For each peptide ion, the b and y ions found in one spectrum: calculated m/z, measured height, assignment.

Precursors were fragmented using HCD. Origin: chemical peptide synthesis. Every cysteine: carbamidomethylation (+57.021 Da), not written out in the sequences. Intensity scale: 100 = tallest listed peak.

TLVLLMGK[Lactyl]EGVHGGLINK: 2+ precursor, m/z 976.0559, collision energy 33
147.113 4 y1
215.139 91 b2
261.156 23 y2
314.207 100 b3
374.240 9 y3
427.292 45 b4
487.324 2 y4
540.376 14 b5
544.345 6 y5
601.367 28 y6
612.341 2 y11^2
640.852 4 y12^2
671.416 3 b6
706.372 8 y13^2
728.438 2 b7
738.426 37 y7
762.914 7 y14^2
819.456 6 y15^2
837.494 5 y8
868.990 3 y16^2
894.516 30 y9
1023.558 25 y10
1114.618 2 b10
1223.674 15 y11
1280.696 84 y12
1350.745 4 b12
1407.766 2 b13
1411.736 72 y13
1464.788 3 b14
1524.820 37 y14
1577.872 3 b15
1637.904 19 y15
1690.956 3 b16
1736.973 5 y16

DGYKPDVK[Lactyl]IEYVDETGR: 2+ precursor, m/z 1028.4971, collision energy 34
175.119 39 y1
333.188 6 y3
462.231 14 y4
839.389 12 y7
860.941 8 y14^2
968.432 15 y8
1081.516 18 y9
1281.632 26 y10
1380.668 20 b11
1380.701 20 y11
1592.780 100 y13

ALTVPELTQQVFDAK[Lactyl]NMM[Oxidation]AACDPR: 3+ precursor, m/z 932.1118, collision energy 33
175.119 8 y1
185.128 12 b2
272.172 100 y2
286.176 17 b3
385.245 2 b4
482.297 1 b5
611.340 1 b6
689.304 1 y6
724.424 1 b7
857.457 1 b15^2
953.530 1 b9
1081.589 1 b10
1180.657 1 b11
1327.726 1 b12
1513.790 1 b14

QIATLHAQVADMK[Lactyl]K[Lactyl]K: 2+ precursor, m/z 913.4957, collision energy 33
147.113 44 y1
242.150 30 b2
313.187 17 b3
347.229 87 y2
414.235 19 b4
547.345 31 y3
650.340 25 y10^2
664.378 13 b6
678.385 56 y4
735.415 13 b7
757.406 11 y12^2
792.924 25 y13^2
793.412 37 y5
863.473 14 b8
864.450 33 y6
962.542 10 b9
963.518 26 y7
1091.577 24 y8
1148.606 12 b11
1162.614 100 y9
1279.646 29 b12
1299.673 81 y10
1412.757 11 y11
1479.762 21 b13

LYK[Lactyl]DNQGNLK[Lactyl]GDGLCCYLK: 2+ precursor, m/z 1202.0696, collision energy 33
147.113 71 y1
260.197 34 y2
423.260 29 y3
477.271 100 b3
1375.685 30 b11

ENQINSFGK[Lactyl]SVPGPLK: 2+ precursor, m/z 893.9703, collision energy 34
147.113 6 y1
244.093 8 b2
260.197 1 y2
357.250 10 y3
372.151 21 b3
414.271 8 y4
485.235 4 b4
511.324 100 y5
589.278 1 b10^2
610.392 6 y6
697.424 8 y7
897.540 3 y8
954.562 16 y9
1090.516 1 b9
1101.630 8 y10
1188.662 10 y11
1302.705 18 y12
1415.789 5 y13

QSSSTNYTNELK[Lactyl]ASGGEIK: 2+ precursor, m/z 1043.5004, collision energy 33
147.113 30 y1
216.098 16 b2
260.197 32 y2
446.261 21 y4
503.282 39 y5
590.314 77 y6
661.352 100 y7
861.468 65 y8
974.552 48 y9
1103.594 22 y10
1217.637 36 y11
1318.685 60 y12
1481.748 36 y13
1595.791 28 y14

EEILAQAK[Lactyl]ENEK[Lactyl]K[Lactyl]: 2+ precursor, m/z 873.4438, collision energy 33
259.092 100 b2
372.177 44 b3
485.261 11 b4
662.336 28 y4
791.378 30 y5
991.494 34 y6
1062.531 47 y7
1190.590 25 y8
1261.627 53 y9
1374.711 18 y10

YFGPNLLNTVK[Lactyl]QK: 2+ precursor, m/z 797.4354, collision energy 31
147.113 76 y1
275.171 34 y2
311.139 39 b2
368.160 18 b3
395.227 3 y6^2
465.213 7 b4
475.287 73 y3
574.356 30 y4
579.256 8 b5
613.859 25 y10^2
642.370 22 y11^2
675.404 73 y5
692.340 33 b6
789.446 100 y6
805.424 2 b7
902.531 97 y7
919.467 3 b8
1015.615 32 y8
1020.515 1 b9
1119.583 2 b10
1129.658 9 y9
1226.710 13 y10
1283.732 42 y11
1430.800 6 y12

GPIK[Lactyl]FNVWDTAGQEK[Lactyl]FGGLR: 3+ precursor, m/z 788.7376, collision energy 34
155.081 18 b2
175.119 40 y1
268.166 7 b3
288.203 12 y2
345.224 11 y3
375.219 4 y6^2
402.246 44 y4
468.282 17 b4
507.774 4 b8^2
532.280 8 y9^2
549.314 64 y5
615.350 14 b5
615.811 5 b10^2
729.393 9 b6
749.430 46 y6
828.461 39 b7
878.473 56 y7
1006.532 21 y8
1014.541 10 b8
1063.553 100 y9
1129.568 9 b9
1134.590 26 y10
1235.638 14 y11
1350.665 18 y12

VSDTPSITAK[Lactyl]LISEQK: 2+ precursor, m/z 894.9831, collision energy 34
147.113 22 y1
187.108 29 b2
275.171 16 y2
302.135 24 b3
403.182 28 b4
404.214 8 y3
491.246 65 y4
604.330 40 y5
693.896 14 y12^2
717.414 41 y6
872.436 5 b9
917.530 39 y7
988.567 50 y8
1089.615 100 y9
1202.699 24 y10
1289.731 32 y11
1386.784 93 y12

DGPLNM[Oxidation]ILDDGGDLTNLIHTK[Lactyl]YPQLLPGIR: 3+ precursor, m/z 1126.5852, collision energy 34
175.119 27 y1
270.108 37 b3
442.277 38 y4
555.361 14 y5
747.925 10 y12^2
893.557 68 y8
1056.620 47 y9
1139.631 19 y20^2
1254.658 25 y22^2
1256.736 28 y10
1311.200 22 y23^2
1357.784 59 y11
1494.843 100 y12
1607.927 46 y13

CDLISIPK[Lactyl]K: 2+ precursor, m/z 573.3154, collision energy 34
147.113 25 y1
347.229 9 y2
444.282 100 y3
557.366 7 y4
644.398 18 y5
757.482 12 y6
870.566 9 y7
985.593 2 y8

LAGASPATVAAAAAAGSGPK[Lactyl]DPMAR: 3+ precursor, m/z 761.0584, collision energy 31
175.119 40 y1
185.128 32 b2
242.150 28 b3
246.156 12 y2
295.142 1 y5^2
313.187 17 b4
395.200 7 y6^2
400.219 16 b5
443.726 42 y7^2
472.237 32 y8^2
474.249 100 y4
497.272 8 b6
515.753 6 y9^2
544.264 6 y10^2
568.309 4 b7
579.782 3 y11^2
589.276 20 y5
669.357 7 b8
768.425 5 b9
789.392 1 y6
839.462 9 b10
886.445 50 y7
904.463 2 b21^2
910.499 17 b11
943.467 45 y8
981.536 19 b12
1030.499 24 y9
1052.573 12 b13
1087.520 70 y10
1123.611 2 b14
1158.557 23 y11
1229.594 10 y12
1300.631 2 y13
1371.669 7 y14
1513.743 1 y16